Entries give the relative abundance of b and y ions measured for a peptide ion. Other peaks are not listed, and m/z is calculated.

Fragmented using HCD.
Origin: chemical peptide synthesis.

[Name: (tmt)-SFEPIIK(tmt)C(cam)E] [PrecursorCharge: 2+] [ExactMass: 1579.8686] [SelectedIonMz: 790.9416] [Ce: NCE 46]
|m/z|Abund (%)|label|
|:-:|:-:|:-:|
|308.091|9|y2+|
|317.202|100|b1+|
|446.262|9|y5++|
|464.271|51|b2+|
|593.313|68|b3+|
|665.349|25|y3+|
|690.366|37|b4+|
|778.433|13|y4+|
|803.450|19|b5+|
|891.517|2|y5+|
|916.534|3|b6+|
|988.570|8|y6+|
$$$$

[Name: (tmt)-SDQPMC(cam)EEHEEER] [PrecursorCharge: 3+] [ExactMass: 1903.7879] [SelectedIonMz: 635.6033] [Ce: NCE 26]
|m/z|Abund (%)|label|
|:-:|:-:|:-:|
|175.119|22|y1+|
|304.162|45|y2+|
|350.156|35|y5++|
|432.229|30|b2+|
|433.204|12|y3+|
|559.214|22|y8++|
|560.288|100|b3+|
|562.247|22|y4+|
|672.281|22|b9++|
|673.261|32|y10++|
|699.306|43|y5+|
|736.803|20|b10++|
|737.290|18|y11++|
|788.381|43|b5+|
|801.324|62|b11++|
|828.348|32|y6+|
|865.845|30|b12++|
|957.391|30|y7+|
|1077.454|15|b7+|
|1117.422|60|y8+|
$$$$

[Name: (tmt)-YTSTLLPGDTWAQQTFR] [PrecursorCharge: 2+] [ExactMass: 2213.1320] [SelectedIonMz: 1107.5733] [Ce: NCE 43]
|m/z|Abund (%)|label|
|:-:|:-:|:-:|
|175.119|31|y1+|
|322.187|11|y2+|
|393.234|68|b1+|
|423.235|8|y3+|
|494.281|38|b2+|
|551.294|11|y4+|
|581.313|50|b3+|
|679.352|6|y5+|
|682.361|100|b4+|
|750.389|12|y6+|
|795.445|60|b5+|
|908.529|34|b6+|
|936.469|8|y7+|
|1037.516|57|y8+|
|1177.630|5|b9+|
|1209.565|5|y10+|
|1306.617|35|y11+|
|1419.702|3|y12+|
|1532.786|3|y13+|
$$$$

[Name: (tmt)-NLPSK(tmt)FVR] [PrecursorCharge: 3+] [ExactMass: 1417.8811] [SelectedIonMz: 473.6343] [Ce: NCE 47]
|m/z|Abund (%)|label|
|:-:|:-:|:-:|
|175.119|69|y1+|
|274.187|6|y2+|
|344.213|100|b1+|
|421.256|10|y3+|
|433.276|2|y5++|
|457.297|60|b2+|
|481.803|11|y6++|
|499.824|27|b5++|
|538.345|3|y7++|
|554.350|2|b3+|
|641.382|8|b4+|
|865.546|2|y5+|
|962.598|10|y6+|
$$$$

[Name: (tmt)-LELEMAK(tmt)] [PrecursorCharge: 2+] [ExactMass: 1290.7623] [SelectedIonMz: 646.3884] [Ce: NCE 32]
|m/z|Abund (%)|label|
|:-:|:-:|:-:|
|343.254|100|b1+|
|376.276|50|y1+|
|447.313|29|y2+|
|472.297|58|b2+|
|578.353|38|y3+|
|585.381|25|b3+|
|707.396|33|y4+|
|714.424|46|b4+|
|820.480|38|y5+|
|916.501|29|b6+|
$$$$

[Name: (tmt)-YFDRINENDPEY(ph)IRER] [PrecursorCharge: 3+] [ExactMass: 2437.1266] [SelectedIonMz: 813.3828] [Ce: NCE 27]
|m/z|Abund (%)|label|
|:-:|:-:|:-:|
|175.119|4|y1+|
|304.162|1|y2+|
|519.782|1|b6++|
|521.740|9|y7++|
|584.303|4|b7++|
|641.325|1|b8++|
|655.329|4|b3+|
|698.838|100|b9++|
|811.886|4|b11++|
|816.376|2|y5+|
|892.410|3|y13++|
|1042.472|26|y7+|
|1132.515|3|b15++|
|1396.669|2|b9+|
$$$$

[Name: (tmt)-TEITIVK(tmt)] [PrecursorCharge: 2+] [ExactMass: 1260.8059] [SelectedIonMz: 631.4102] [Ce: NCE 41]
|m/z|Abund (%)|label|
|:-:|:-:|:-:|
|331.218|31|b1+|
|376.276|83|y1+|
|460.260|100|b2+|
|475.344|56|y2+|
|573.345|42|b3+|
|588.428|28|y3+|
|674.392|66|b4+|
|689.476|36|y4+|
|787.476|34|b5+|
|802.560|14|y5+|
|886.545|16|b6+|
|931.603|9|y6+|
$$$$

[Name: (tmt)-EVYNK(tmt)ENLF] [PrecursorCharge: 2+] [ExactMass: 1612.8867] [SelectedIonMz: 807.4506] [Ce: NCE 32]
|m/z|Abund (%)|label|
|:-:|:-:|:-:|
|279.170|1|y2+|
|359.213|38|b1+|
|458.281|26|b2+|
|546.826|15|b5++|
|611.348|35|b6++|
|621.345|18|b3+|
|668.369|100|b7++|
|724.911|71|b8++|
|735.387|13|b4+|
|879.514|11|y5+|
|993.557|18|y6+|
|1092.645|2|b5+|
|1156.620|28|y7+|
|1255.688|23|y8+|
|1335.731|2|b7+|
$$$$

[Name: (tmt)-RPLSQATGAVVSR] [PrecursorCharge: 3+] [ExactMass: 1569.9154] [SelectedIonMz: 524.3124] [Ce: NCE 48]
|m/z|Abund (%)|label|
|:-:|:-:|:-:|
|175.119|100|y1+|
|193.639|10|b1++|
|230.648|1|y4++|
|242.166|4|b2++|
|262.151|25|y2+|
|298.708|8|b3++|
|342.224|16|b4++|
|345.201|4|y7++|
|361.219|32|y3+|
|386.271|16|b1+|
|406.253|37|b5++|
|441.772|17|b6++|
|460.288|21|y4+|
|492.295|20|b7++|
|520.806|81|b8++|
|531.325|14|y5+|
|556.325|33|b9++|
|588.346|38|y6+|
|596.408|2|b3+|
|605.859|3|b10++|
|683.440|6|b4+|
|689.394|21|y7+|
|698.909|1|b12++|
|760.431|15|y8+|
|811.499|5|b5+|
|882.536|2|b6+|
|888.490|3|y9+|
|975.522|5|y10+|
|1040.605|4|b8+|
|1088.606|1|y11+|
|1111.642|5|b9+|
|1185.659|5|y12+|
$$$$

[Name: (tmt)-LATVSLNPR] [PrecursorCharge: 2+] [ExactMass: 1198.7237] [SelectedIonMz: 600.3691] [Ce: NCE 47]
|m/z|Abund (%)|label|
|:-:|:-:|:-:|
|175.119|56|y1+|
|272.172|100|y2+|
|343.203|5|y6++|
|343.254|83|b1+|
|386.215|14|y3+|
|414.291|69|b2+|
|499.299|14|y4+|
|515.339|97|b3+|
|586.331|14|y5+|
|614.407|51|b4+|
|685.399|8|y6+|
|701.440|64|b5+|
|814.524|5|b6+|
|857.484|24|y8+|
|928.567|3|b7+|
$$$$

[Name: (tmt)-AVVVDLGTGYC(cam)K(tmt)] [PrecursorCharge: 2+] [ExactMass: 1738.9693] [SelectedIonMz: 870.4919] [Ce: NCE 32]
|m/z|Abund (%)|label|
|:-:|:-:|:-:|
|301.207|62|b1+|
|376.276|26|y1+|
|400.276|86|b2+|
|499.344|83|b3+|
|536.306|29|y2+|
|598.413|40|b4+|
|699.370|12|y3+|
|713.440|100|b5+|
|756.391|29|y4+|
|826.524|26|b6+|
|857.439|19|y5+|
|883.545|14|b7+|
|914.460|57|y6+|
|984.593|9|b8+|
|1027.544|68|y7+|
|1041.614|6|b9+|
|1142.571|45|y8+|
|1204.677|7|b10+|
|1241.640|41|y9+|
|1340.708|30|y10+|
|1364.708|4|b11+|
|1439.777|16|y11+|
$$$$

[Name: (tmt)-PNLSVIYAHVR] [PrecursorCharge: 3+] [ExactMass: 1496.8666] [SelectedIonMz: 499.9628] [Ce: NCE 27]
|m/z|Abund (%)|label|
|:-:|:-:|:-:|
|175.119|6|y1+|
|206.127|6|y3++|
|241.645|6|y4++|
|274.187|6|y2+|
|323.177|30|y5++|
|379.719|32|y6++|
|411.246|22|y3+|
|429.253|6|y7++|
|441.266|16|b2+|
|472.769|3|y8++|
|482.283|51|y4+|
|554.350|21|b3+|
|612.851|3|b9++|
|641.382|40|b4+|
|645.347|100|y5+|
|740.450|71|b5+|
|758.431|40|y6+|
|853.534|22|b6+|
|857.499|10|y7+|
|944.531|3|y8+|
|1016.598|2|b7+|
|1087.635|2|b8+|
$$$$

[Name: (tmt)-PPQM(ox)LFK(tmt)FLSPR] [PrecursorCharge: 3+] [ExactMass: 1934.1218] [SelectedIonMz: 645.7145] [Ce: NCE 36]
|m/z|Abund (%)|label|
|:-:|:-:|:-:|
|175.119|100|y1+|
|272.172|77|y2+|
|327.223|15|b1+|
|359.204|54|y3+|
|472.288|31|y4+|
|488.811|23|y6++|
|552.334|54|b3+|
|562.345|31|y7++|
|618.887|38|y8++|
|619.356|85|y5+|
|658.894|46|b7++|
|699.370|23|b4+|
|732.428|38|b8++|
|788.970|38|b9++|
|804.960|54|y11++|
|812.454|23|b5+|
|832.486|46|b10++|
|881.012|23|b11++|
|976.614|38|y6+|
|1123.682|38|y7+|
|1236.767|23|y8+|
|1608.913|8|y11+|
$$$$

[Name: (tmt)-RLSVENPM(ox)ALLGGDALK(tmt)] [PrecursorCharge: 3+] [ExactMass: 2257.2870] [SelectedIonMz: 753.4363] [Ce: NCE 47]
|m/z|Abund (%)|label|
|:-:|:-:|:-:|
|193.639|3|b1++|
|293.697|8|b3++|
|343.232|3|b4++|
|376.276|71|y1+|
|386.271|12|b1+|
|407.753|41|b5++|
|451.779|4|y7++|
|464.774|100|b6++|
|489.360|21|y2+|
|513.301|95|b7++|
|560.397|34|y3+|
|586.387|4|b3+|
|586.818|23|b8++|
|622.337|3|b9++|
|675.424|3|y4+|
|685.456|4|b4+|
|732.445|4|y5+|
|789.467|19|y6+|
|814.498|18|b5+|
|902.551|7|y7+|
|928.541|38|b6+|
|1015.635|2|y8+|
|1025.594|1|b7+|
$$$$